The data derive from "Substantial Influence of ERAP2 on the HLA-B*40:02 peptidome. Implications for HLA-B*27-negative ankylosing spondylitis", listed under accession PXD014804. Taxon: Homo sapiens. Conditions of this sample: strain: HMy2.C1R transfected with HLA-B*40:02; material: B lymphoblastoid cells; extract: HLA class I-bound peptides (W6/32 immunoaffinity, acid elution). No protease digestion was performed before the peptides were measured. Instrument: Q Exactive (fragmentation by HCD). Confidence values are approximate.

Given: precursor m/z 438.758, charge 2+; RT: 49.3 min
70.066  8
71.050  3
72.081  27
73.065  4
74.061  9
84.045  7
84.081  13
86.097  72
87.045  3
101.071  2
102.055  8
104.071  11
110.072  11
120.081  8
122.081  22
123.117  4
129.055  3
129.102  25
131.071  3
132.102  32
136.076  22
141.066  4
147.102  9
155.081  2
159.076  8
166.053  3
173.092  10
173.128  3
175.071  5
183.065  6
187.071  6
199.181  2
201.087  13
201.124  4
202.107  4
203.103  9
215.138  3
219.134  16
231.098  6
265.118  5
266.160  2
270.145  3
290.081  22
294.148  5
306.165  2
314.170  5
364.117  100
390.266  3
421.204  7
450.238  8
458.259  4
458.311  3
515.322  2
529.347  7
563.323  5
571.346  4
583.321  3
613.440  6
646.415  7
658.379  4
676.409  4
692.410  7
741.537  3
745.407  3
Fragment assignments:
132.102	y1+
219.134	y2+
306.165	y3+
646.415	y6+
231.098	b2+
458.259	b4+
571.346	b5+
658.379	b6+
745.407	b7+
201.124	y2-H2O+
74.061	a1+
203.103	a2+
72.081	immonium V
84.045	immonium E-H2O
84.081	immonium K-NH3
86.097	immonium L/I
102.055	immonium E
Interpretation: TEKVISSL
Reliability: very strong, 98%
PTMs: none; Elemental formula: C38H69N9O14; Calculated mass: 875.4964 Da; Bonds covered: 5 of 7; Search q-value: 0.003; From protein: Kinesin-like protein KIF15 (KIF15, Q9NS87); Protein's organism: Homo sapiens; Residues whose order the peaks leave open: T1-E2, K3-V4